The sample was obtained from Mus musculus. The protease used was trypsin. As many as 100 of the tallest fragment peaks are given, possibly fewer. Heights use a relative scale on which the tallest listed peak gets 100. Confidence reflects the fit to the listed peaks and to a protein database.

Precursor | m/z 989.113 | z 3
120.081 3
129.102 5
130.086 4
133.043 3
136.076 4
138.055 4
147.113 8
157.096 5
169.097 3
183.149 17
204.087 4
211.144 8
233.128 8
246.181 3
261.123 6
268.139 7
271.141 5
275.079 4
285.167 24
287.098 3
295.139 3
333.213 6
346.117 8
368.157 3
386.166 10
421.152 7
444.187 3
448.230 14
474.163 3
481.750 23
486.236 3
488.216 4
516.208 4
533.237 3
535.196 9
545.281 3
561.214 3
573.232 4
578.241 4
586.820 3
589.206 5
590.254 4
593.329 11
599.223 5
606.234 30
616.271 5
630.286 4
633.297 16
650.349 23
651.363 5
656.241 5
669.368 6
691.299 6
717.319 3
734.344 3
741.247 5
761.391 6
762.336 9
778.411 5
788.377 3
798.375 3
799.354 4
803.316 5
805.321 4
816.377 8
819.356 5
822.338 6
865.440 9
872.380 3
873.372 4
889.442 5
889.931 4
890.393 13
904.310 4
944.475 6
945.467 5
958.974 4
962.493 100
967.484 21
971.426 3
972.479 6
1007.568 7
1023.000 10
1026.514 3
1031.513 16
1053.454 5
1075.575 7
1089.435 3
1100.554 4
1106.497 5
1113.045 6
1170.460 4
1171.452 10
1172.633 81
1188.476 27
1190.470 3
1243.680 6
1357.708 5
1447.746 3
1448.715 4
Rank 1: VGNDFGC(triox)YQRPYC(cam)NAPLPSQGPYSVK [good, 90%]
Elemental formula: C129H189N35O42S2
Calculated mass: 2964.3171 Da
Species: Mus musculus
Measured neutral mass: 2964.317 Da
Interpreted peaks:
* 147.113 = y1 +K
* 246.181 = y2 +V
* 333.213 = y3 +S
* 593.329 = y5 +PY
* 650.349 = y6 +G
* 778.411 = y7 +Q
* 865.440 = y8 +S
* 962.493 = y9 +P
* 481.750 = y9(2+)
* 1075.575 = y10 +L
* 1172.633 = y11 +P
* 586.820 = y11(2+)
* 1243.680 = y12 +A
* 1357.708 = y13 +N
* 889.442 = y16(2+) +PYC(cam)
* 967.484 = y17(2+) +R
* 1031.513 = y18(2+) +Q
* 1113.045 = y19(2+) +Y
* 157.096 = b2 +VG
* 271.141 = b3 +N
* 386.166 = b4 +D
* 533.237 = b5 +F
* 590.254 = b6 +G
* 741.247 = b7 +C(triox)
* 904.310 = b8 +Y
* 1188.476 = b10 +QR
* 130.086 = y1-NH3
* 761.391 = y7-NH3
* 944.475 = y9-H2O
* 945.467 = y9-NH3
* 958.974 = y17-NH3(2+)
* 1023.000 = y18-NH3(2+)
* 368.157 = b4-H2O
* 516.208 = b5-NH3
* 573.232 = b6-NH3
* 1170.460 = b10-H2O
* 1171.452 = b10-NH3
* 129.102 = a2
* 169.097 = internal-AP
* 183.149 = internal-PL-CO
* 211.144 = internal-PL
* 233.128 = internal-PY-CO
* 261.123 = internal-PY
* 275.079 = internal-C(cam)N
* 285.167 = internal-QR
* 287.098 = internal-GND
* 346.117 = internal-C(cam)NA
* 421.152 = internal-PYC(cam)
* 448.230 = internal-YQR
* 535.196 = internal-PYC(cam)N
* 545.281 = internal-YQRP
* 599.223 = internal-C(triox)YQR
* 606.234 = internal-PYC(cam)NA
* 630.286 = internal-PSQGPY
* 120.081 = immonium F
* 133.043 = immonium C(cam)
* 136.076 = immonium Y